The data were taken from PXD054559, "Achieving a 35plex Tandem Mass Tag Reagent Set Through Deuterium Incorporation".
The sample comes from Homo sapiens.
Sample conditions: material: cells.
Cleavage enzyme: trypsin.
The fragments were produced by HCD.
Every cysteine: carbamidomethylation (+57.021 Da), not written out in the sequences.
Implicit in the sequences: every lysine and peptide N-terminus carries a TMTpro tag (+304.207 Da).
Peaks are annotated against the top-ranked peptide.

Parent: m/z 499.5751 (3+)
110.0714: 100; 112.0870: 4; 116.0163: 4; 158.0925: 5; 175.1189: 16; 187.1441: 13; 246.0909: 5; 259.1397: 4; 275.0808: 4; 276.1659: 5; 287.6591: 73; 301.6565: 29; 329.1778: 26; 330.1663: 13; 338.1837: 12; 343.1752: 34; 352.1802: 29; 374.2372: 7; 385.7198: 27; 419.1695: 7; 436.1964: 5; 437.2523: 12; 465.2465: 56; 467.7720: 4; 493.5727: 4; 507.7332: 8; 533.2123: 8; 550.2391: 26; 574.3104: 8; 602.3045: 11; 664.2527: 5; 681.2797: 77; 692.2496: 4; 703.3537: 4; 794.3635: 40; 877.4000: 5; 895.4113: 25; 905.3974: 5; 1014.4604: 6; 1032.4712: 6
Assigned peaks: 110.0714 H immonium | 112.0870 R-NH3 immonium | 158.0925 y1-NH3 | 175.1189 y1 | 246.0909 MN internal | 259.1397 y2-NH3 | 275.0808 NC internal | 276.1659 y2 | 301.6565 b2++ | 343.1752 b3-H2O++ | 352.1802 b3++ | 419.1695 y3-NH3 | 436.1964 y3 | 437.2523 a1 | 465.2465 b1 | 493.5727 precursor-H2O+++ | 507.7332 y8-H2O++ | 533.2123 y4-NH3 | 550.2391 y4 | 574.3104 a2 | 602.3045 b2 | 664.2527 y5-NH3 | 681.2797 y5 | 703.3537 b3 | 794.3635 y6 | 877.4000 y7-H2O | 895.4113 y7 | 1014.4604 y8-H2O | 1032.4712 y8
Best candidate: CHTIMNCTR, probability 99%
Modified residues: only the fixed ones
Molecular formula: C53[13C]7H102N18[15N]2O18S3
Calculated monoisotopic mass: 1495.7019 Da
Error: +1.1 ppm
Intensity explained: 74%
Bond coverage: 8 of 8
Source protein: Succinate dehydrogenase [ubiquinone] iron-sulfur subunit, mitochondrial (SDHB, P21912)
Location: 243-251
Species: Homo sapiens
Order not shown by the fragments: none